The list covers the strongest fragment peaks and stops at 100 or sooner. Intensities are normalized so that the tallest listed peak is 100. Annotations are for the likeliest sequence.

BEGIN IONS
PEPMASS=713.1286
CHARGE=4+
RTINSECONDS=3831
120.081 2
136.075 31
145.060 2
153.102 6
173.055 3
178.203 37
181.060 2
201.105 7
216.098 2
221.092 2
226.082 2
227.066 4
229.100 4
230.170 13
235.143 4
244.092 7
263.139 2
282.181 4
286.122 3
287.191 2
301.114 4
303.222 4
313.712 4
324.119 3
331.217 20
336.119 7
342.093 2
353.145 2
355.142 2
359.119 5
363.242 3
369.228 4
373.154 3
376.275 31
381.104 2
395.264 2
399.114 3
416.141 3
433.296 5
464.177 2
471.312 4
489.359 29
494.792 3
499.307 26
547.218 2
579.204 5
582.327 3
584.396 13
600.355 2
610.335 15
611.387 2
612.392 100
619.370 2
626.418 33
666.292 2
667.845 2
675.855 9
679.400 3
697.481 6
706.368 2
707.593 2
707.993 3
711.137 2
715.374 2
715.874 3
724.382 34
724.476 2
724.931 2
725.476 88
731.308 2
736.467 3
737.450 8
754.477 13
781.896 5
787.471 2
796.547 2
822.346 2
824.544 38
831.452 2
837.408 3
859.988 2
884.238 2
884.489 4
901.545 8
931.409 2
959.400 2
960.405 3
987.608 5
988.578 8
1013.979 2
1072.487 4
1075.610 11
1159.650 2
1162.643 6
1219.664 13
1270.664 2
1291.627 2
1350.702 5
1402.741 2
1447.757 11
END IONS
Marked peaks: 120.081 [immonium F]; 136.075 [immonium Y]; 145.060 [GS internal]; 173.055 [GD internal]; 201.105 [PM-CO internal]; 216.098 [DQ-CO internal]; 221.092 [YG internal]; 229.100 [PM internal]; 230.170 [intact tag]; 235.143 [VY-CO internal]; 244.092 [DQ internal]; 263.139 [VY internal]; 282.181 [PAL internal]; 286.122 [PMG internal]; 301.114 [GDQ internal]; 303.222 [a1]; 313.712 [y3^2]; 331.217 [b1]; 336.119 [YGD internal]; 359.119 [DQD internal]; 369.228 [y4-NH3^2]; 373.154 [PMGS internal]; 376.275 [y1]; 395.264 [PALI internal]; 416.141 [GDQD internal]; 464.177 [YGDQ internal]; 471.312 [a3]; 489.359 [y2]; 494.792 [y6^2]; 499.307 [b3]; 547.218 [PMGSSS internal]; 584.396 [a4]; 610.335 [y9^2]; 612.392 [b4]; 626.418 [y3]; 675.855 [y10^2]; 697.481 [a5]; 715.374 [y11-H2O^2]; 715.874 [y11-NH3^2]; 724.382 [y11^2]; 725.476 [b5]; 736.467 [y4-H2O]; 737.450 [y4-NH3]; 754.477 [y4]; 781.896 [y12^2]; 796.547 [a6]; 824.544 [b6]; 837.408 [y13-NH3^2]; 901.545 [y5]; 987.608 [b7]; 988.578 [y6]; 1075.610 [y7]; 1159.650 [b9]; 1162.643 [y8]; 1219.664 [y9]; 1350.702 [y10]; 1402.741 [b11]; 1447.757 [y11]
First choice: [TMT6plex]-TPALIVYGDQDPMGSSSFQHLK[TMT6plex] (confident)
Cleavages seen: 19 of 21; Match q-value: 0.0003; From protein: Putative protein-lysine deacylase ABHD14B (Abhd14b, Q8VCR7); Taxon: Mus musculus; Neutral mass: 2848.485 Da; Order not fixed by the main ion series: P2-A3, G8-D9

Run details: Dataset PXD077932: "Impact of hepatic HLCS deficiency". Organism(s): Mus musculus. Sample details: run type: fraction series; material: liver; genotype: Hlcs floxed; time: 24 h fasted; tmt mix: eGFP-injected control and iCre-injected Hlcs liver knockout; fraction: 9. Digestion protease: trypsin. Instrument: Orbitrap Fusion Lumos (fragmentation by HCD).